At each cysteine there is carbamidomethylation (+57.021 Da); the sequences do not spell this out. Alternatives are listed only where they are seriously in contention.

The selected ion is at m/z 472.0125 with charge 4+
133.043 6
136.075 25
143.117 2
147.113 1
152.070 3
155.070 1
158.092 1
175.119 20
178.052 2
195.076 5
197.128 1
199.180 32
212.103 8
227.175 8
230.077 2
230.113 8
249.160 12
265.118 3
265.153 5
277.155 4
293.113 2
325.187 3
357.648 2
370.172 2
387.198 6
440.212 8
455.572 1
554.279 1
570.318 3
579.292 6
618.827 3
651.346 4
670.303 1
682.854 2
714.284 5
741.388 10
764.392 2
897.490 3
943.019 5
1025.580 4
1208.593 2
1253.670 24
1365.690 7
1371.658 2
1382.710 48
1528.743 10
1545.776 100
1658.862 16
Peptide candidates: none found

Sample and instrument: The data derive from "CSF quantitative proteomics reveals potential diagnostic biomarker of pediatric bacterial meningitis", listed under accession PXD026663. Derived from Homo sapiens. Experimental condition: material: cerebrospinal fluid. Digestion: trypsin. The mass spectrometer used for acquisition was Q Exactive. The peak lists were processed by MaxQuant, which moves fragments of known charge to their 1+ m/z.